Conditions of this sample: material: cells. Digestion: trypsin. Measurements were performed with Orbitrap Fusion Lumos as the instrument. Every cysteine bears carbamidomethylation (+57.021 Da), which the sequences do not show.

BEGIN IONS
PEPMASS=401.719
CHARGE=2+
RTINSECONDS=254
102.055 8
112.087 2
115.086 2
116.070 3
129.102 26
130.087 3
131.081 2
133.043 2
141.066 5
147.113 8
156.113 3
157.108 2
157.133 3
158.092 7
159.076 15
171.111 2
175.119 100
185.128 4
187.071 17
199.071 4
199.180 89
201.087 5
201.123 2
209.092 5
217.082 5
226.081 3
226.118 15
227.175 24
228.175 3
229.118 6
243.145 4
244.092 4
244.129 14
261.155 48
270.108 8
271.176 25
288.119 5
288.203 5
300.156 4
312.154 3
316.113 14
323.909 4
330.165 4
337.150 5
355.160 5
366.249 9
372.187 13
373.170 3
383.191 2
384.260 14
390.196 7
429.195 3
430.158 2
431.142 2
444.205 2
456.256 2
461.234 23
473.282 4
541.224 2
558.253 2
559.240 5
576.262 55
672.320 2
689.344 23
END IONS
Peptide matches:
1. LLDAENK: 0.99
PTMs: none
Chemical formula: C34H59N9O13
Monoisotopic mass: 801.4232 Da
Bonds covered: 6 of 6
Fragment assignments:
102.055: immonium E
129.102: y1-H2O+
130.087: y1-NH3+
147.113: y1+
159.076: DA-CO internal
187.071: DA internal
199.180: a2+
201.087: AE internal
201.123: LD-CO internal
226.081: EN-H2O internal
227.175: b2+
229.118: LD internal
243.145: y2-H2O+
244.092: EN internal
244.129: y2-NH3+
261.155: y2+
300.156: LDA internal
316.113: DAE internal
372.187: y3-H2O+
373.170: y3-NH3+
390.196: y3+
429.195: LDAE internal
430.158: DAEN internal
444.205: y4-NH3+
461.234: y4+
558.253: y5-H2O+
559.240: y5-NH3+
576.262: y5+
672.320: y6-NH3+
689.344: y6+